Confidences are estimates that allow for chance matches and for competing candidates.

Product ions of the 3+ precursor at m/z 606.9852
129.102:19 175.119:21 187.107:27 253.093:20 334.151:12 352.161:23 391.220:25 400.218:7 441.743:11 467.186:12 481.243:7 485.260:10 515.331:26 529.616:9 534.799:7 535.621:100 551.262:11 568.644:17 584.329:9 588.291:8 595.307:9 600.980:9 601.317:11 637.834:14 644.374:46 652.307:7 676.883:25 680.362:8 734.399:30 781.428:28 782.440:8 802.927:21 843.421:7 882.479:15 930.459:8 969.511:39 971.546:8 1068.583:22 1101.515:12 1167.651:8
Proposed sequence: DVHDGKVVSTHEQVLR, very high, 99%
Monoisotopic mass: 1817.9384 Da
Precursor mass error: -2.5 ppm
Explained intensity: 83%
Bond coverage: 12 of 15
Species: Homo sapiens
Order taken from the database: G5-K6, Q13-L15
Interpreted peaks: 175.12 y1 +R | 515.33 y4 +QVL | 644.37 y5 +E | 781.43 y6 +H | 391.22 y6^2 | 882.48 y7 +T | 441.74 y7^2 | 969.51 y8 +S | 485.26 y8^2 | 1068.58 y9 +V | 534.80 y9^2 | 1167.65 y10 +V | 584.33 y10^2 | 676.88 y12^2 +GK | 734.40 y13^2 +D | 802.93 y14^2 +H | 535.62 y14^3 | 568.64 y15^3 +V | 352.16 b3 +DVH | 467.19 b4 +D | 652.31 b6 +GK | 588.29 b11^2 | 334.15 b3-H2O | 187.11 a2 | 600.98 precursor-H2O^3 | 601.32 precursor-NH3^3 | 253.09 int(HD) | 400.22 int(DGKV)

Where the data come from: The sample material stems from Homo sapiens. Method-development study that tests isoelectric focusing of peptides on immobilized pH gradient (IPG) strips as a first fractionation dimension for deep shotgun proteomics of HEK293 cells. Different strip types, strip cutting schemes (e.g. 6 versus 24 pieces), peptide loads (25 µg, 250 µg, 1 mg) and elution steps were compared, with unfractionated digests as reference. Experimental condition: run type: fraction series; strain: HEK293; material: cells; dose: 250 µg peptide; fraction: 05. Ion dissociation was performed by HCD.